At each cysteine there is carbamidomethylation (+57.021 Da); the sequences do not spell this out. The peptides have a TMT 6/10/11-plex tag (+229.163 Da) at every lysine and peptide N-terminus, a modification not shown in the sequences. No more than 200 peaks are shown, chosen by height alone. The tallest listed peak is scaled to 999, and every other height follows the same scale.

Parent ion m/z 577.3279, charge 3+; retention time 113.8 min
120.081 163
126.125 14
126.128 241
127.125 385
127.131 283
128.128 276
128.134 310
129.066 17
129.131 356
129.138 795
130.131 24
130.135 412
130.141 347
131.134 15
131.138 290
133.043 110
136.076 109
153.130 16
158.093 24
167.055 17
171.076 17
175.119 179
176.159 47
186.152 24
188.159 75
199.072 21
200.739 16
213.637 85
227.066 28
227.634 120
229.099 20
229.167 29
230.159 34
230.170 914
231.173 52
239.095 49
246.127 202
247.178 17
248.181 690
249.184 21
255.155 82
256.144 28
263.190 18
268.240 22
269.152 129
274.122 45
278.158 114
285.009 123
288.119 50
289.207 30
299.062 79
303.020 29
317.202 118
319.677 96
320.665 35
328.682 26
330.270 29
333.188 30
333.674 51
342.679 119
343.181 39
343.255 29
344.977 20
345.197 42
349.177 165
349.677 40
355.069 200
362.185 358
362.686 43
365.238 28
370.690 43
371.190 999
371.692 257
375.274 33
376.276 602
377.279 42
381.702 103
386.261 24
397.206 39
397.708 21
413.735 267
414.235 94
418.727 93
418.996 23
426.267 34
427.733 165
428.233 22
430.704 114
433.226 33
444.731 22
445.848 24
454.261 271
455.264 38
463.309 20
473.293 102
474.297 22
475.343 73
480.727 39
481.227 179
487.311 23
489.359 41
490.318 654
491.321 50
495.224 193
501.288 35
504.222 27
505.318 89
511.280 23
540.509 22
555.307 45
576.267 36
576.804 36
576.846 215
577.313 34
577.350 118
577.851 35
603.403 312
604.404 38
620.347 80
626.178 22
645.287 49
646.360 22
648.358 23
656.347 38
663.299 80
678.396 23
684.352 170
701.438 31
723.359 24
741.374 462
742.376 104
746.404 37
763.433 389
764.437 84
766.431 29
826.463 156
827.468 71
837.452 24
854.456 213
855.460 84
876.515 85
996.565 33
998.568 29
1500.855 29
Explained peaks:
371.19	b5++
230.17	whole tag
129.14	reporter
490.32	y2+
376.28	y1+
741.37	b5+
130.14	reporter
763.43	y4+
127.13	reporter
362.19	b5-H2O++
129.13	reporter
130.14	reporter
603.40	y3+
128.13	reporter
131.14	reporter
127.13	reporter
128.13	reporter
454.26	b2+
371.69	b5++ 13C
126.13	reporter
854.46	b6+
246.13	int(IC-CO)
684.35	b4+
427.73	b6++
826.46	a6+
269.15	b3-H2O++
227.63	b2++
342.68	b4++
317.20	b1+
278.16	b3++
133.04	Imm-C(cam)
742.38	b5+ 13C
473.29	y2-NH3+
418.73	b6-H2O++
876.52	y5+
855.46	b6+ 13C
764.44	y4+ 13C
827.47	a6+ 13C
231.17	whole tag 13C
333.67	b4-H2O++
491.32	y2+ 13C
288.12	int(TEG)
274.12	int(IC)
555.31	b3+
362.69	b5-H2O++ 13C
377.28	y1+ 13C
343.18	b4++ 13C
455.26	b2+ 13C
604.40	y3+ 13C
746.40	y4-NH3+
426.27	a2+
289.21	a1+
723.36	b5-H2O+
130.13	reporter
474.30	y2-NH3+ 13C
428.23	b6++ 13C
131.13	reporter
126.13	reporter
Sequence: SHTEGLICLNK (0.99)
PTMs: only the fixed ones
Calculated mass: 1728.9598 Da
Mass error: +1.2 ppm
Matched intensity: 69%
Organism: Homo sapiens
Specificity: one end was not made by the enzyme
Stretches of unproven order: none

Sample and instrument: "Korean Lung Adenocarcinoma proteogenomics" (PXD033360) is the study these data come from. In terms of species, the sample is from Homo sapiens. Proteins were digested with trypsin. The measurements used Q Exactive as the mass spectrometer and HCD for fragmentation.